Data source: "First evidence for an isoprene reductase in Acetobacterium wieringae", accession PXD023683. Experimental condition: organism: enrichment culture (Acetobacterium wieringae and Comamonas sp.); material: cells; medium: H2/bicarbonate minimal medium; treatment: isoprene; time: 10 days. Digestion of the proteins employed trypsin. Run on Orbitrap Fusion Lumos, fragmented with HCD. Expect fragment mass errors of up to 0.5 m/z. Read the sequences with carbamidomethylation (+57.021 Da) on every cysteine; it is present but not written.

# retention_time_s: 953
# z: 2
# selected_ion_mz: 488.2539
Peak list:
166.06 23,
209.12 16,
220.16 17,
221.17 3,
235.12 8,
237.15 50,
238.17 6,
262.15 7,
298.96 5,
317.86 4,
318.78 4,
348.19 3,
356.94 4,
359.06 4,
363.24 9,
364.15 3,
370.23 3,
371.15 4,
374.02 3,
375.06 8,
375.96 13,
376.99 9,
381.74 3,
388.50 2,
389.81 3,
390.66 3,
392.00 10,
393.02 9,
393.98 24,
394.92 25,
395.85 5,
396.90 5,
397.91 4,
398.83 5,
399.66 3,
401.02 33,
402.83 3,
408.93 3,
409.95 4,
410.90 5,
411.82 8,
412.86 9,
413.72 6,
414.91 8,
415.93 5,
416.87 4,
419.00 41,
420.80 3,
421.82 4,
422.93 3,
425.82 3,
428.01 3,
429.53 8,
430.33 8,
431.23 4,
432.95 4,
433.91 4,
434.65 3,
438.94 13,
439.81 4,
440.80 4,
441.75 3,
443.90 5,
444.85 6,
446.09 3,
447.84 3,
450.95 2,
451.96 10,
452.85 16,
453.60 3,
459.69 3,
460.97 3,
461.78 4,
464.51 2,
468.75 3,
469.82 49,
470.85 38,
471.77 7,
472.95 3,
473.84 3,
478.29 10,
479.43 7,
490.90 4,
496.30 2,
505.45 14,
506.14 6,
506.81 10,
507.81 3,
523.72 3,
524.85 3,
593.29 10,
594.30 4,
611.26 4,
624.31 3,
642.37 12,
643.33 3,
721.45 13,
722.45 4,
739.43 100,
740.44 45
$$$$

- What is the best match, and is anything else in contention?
  - VHPHKDDK: 99%

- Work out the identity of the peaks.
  {"a2": 209.12, "b2": 237.15, "y2": 262.15, "y7++": 438.94, "y4": 505.45, "y5": 642.37, "y5 iso1": 643.33, "y6-H2O": 721.45, "y6": 739.43, "y6 iso1": 740.44}

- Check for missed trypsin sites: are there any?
  1, located after K5.

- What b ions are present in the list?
  b2.

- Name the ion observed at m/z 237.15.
  Ion b2 is the peak at m/z 237.15: the first 2 residues (VH), charge 1+.